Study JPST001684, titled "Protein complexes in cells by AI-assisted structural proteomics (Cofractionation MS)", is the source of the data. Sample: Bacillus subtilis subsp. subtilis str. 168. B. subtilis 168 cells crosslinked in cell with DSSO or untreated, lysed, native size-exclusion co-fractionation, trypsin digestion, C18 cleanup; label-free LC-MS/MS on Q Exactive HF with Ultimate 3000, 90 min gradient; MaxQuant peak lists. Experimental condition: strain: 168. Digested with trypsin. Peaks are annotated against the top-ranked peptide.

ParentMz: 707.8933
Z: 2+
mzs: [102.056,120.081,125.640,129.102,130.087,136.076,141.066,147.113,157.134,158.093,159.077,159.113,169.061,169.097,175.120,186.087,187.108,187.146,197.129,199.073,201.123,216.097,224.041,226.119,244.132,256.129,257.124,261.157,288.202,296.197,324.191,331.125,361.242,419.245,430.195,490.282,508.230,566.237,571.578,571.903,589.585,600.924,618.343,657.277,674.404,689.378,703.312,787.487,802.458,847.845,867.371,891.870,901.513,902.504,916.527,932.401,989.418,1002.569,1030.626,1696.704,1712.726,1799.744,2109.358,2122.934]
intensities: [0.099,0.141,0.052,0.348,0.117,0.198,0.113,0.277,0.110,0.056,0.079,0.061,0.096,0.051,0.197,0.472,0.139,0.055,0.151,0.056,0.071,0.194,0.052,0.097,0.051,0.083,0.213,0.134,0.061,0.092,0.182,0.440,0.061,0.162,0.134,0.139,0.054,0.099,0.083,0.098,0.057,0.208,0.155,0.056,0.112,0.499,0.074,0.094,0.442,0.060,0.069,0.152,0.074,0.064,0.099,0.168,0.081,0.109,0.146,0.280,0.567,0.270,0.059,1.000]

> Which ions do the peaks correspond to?
147.113 [y(1)], 361.242 [y(3)], 490.282 [y(4)], 674.404 [y(6)], 787.487 [y(7)], 916.527 [y(8)], 186.087 [b(2)], 257.124 [b(3)], 129.102 [y(1)-18], 130.087 [y(1)-17], 169.061 [b(2)-17], 158.093 [a(2)], 102.056 [imm. E]

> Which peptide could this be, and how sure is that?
{"ANAELEIALETLK": "very strong, 99%"}

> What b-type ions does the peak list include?
b2 and b3.

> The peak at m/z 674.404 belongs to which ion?
At m/z 674.404: y(6), corresponding to the last 6 residues (ALETLK), charge 1+.

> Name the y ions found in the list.
y1, y3, y4, y6, y7 and y8.